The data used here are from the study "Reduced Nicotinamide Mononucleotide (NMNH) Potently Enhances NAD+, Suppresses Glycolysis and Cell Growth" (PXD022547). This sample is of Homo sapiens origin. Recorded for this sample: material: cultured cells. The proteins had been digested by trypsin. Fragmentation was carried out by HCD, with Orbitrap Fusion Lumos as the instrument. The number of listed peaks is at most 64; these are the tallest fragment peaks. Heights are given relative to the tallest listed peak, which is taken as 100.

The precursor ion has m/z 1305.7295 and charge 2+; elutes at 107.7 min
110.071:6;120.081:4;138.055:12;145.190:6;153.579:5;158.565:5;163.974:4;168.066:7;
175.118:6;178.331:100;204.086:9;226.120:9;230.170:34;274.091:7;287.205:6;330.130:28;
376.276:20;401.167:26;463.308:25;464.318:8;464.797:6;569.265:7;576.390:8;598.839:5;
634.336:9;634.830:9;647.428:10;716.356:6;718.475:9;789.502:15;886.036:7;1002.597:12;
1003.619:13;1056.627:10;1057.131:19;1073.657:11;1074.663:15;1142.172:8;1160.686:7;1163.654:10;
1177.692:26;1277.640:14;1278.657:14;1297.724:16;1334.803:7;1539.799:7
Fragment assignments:
- y1, 376.276
- y2, 463.308
- y3, 576.390
- y4, 647.428
- y6, 789.502
- y10, 1073.657
- b3, 330.130
- b4, 401.167
- y10-NH3, 1056.627
- imm(F), 120.081
- whole tag, 230.170
Proposed sequence: (+42.01)-TDAAVSFAK(+229.16)DFLAGGVAAAISK(+229.16)
Assignment confidence: confident
Formula: C113[13C]8H194N26[15N]2O35
Theoretical neutral mass: 2609.4470 Da
Explained intensity: 32%
Cleavages seen: 8 of 21
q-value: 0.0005
Protein: ADP/ATP translocase 2 (SLC25A5, P05141)
Position in protein: 2-23
Precursor neutral mass: 2609.444 Da
Residues whose order the peaks leave open: T1-A3, V5-L12, A13-V16